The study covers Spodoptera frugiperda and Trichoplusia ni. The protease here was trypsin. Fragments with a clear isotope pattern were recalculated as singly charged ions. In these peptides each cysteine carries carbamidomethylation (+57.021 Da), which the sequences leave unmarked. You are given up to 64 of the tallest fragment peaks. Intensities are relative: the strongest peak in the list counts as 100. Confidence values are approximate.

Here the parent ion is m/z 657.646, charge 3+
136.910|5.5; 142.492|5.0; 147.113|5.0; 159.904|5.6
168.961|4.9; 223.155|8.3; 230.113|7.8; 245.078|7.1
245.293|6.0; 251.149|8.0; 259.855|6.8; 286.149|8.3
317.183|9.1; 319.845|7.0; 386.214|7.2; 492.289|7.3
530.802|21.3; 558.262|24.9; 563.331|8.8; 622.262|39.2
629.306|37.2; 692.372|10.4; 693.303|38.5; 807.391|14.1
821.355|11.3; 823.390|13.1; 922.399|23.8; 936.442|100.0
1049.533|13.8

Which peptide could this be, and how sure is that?
HLIQAEDELTQAGDM[+15.9949]QR [99%]

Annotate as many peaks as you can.
223.155 (a2); 230.113 (internal TQ); 245.078 (internal ED); 251.149 (b2); 286.149 (y2-NH3); 386.214 (y3-CH4SO); 492.289 (b4); 558.262 (y5-CH4SO); 563.331 (b5); 622.262 (y5); 692.372 (b6); 693.303 (y6); 807.391 (b7); 821.355 (y7); 922.399 (y8); 936.442 (b8); 1049.533 (b9)

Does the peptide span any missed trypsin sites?
Zero missed sites.

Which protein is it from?
Tubulin polyglutamylase TTLL4-like isoform X1 (LOC113499469, A0A7E5W516, Trichoplusia ni), residues 958 to 974.

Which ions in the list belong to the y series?
y5, y6, y7 and y8.